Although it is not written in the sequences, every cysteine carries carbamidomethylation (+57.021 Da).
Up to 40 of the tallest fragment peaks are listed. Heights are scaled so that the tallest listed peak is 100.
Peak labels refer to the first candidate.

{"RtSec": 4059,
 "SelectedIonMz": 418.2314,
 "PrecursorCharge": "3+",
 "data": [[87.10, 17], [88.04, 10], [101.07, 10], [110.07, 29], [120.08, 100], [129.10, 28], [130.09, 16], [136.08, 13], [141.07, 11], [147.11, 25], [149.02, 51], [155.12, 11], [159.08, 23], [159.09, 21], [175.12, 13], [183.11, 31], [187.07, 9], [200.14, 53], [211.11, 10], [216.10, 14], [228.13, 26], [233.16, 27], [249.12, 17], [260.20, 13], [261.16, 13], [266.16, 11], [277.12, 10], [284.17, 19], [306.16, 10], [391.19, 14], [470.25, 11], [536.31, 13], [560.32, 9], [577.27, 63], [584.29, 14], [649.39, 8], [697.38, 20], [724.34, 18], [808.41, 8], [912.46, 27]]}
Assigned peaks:
y1 +K	147.11
y2 +H	284.17
y3 +W	470.25
y4 +N	584.29
y5 +L	697.38
y7 +SQ	912.46
b2 +IN	228.13
y1-H2O	129.10
y1-NH3	130.09
y2-H2O	266.16
y6-NH3	808.41
b2-NH3	211.11
a2	200.14
imm(Q)	101.07
imm(H)	110.07
imm(W)	159.09
First choice: INLSQLNWHK
ID confidence: 99%
Modified residues: none | Chemical formula: C57H89N17O15

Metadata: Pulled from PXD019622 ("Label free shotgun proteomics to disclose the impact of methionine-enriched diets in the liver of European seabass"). Species sampled: Dicentrarchus labrax. Sample details: material: liver; time: 85 days of feeding. Proteolysis: trypsin. What were the spectra measured on? Q Exactive.